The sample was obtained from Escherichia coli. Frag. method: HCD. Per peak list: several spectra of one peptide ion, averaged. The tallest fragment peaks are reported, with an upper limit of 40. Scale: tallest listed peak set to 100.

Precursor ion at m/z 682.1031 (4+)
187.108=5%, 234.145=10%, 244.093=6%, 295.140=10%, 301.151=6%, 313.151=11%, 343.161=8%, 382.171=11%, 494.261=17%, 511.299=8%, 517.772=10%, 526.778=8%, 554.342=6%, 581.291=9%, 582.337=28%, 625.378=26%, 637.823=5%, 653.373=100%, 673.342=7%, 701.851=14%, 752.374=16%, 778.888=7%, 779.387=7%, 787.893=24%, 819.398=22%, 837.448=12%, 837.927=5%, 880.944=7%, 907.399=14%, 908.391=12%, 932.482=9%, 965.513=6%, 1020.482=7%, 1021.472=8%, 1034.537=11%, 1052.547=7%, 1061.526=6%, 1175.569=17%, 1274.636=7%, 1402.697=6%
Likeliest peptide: SRAPVAAPSQSVATGAVNEIHTSPYSK, probability 0.99
Modified residues: none
Calculated monoisotopic mass: 2724.3831 Da
Explained intensity: 87%
Source protein: Sulfite reductase [NADPH] flavoprotein alpha-component (cysJ, P38038)
Protein positions: 207-233
Species: Escherichia coli
Interpreted peaks: [(187.108, "int SV"), (234.145, "y2"), (244.093, "int NE"), (295.140, "int PSQ-H2O"), (301.151, "int ATGA"), (313.151, "int PSQ"), (343.161, "int VNE"), (494.261, "y4"), (511.299, "b5"), (517.772, "b11-H2O++"), (526.778, "b11++"), (554.342, "a6"), (581.291, "y5"), (582.337, "b6"), (625.378, "a7"), (637.823, "y11++"), (653.373, "b7"), (673.342, "y12++"), (701.851, "y13++"), (752.374, "y14++"), (778.888, "y15-H2O++"), (779.387, "y15-NH3++"), (787.893, "y15++"), (819.398, "y7"), (880.944, "y17++"), (932.482, "y8"), (965.513, "b10"), (1034.537, "b11-H2O"), (1052.547, "b11"), (1061.526, "y9"), (1175.569, "y10"), (1274.636, "y11"), (1402.697, "y13")]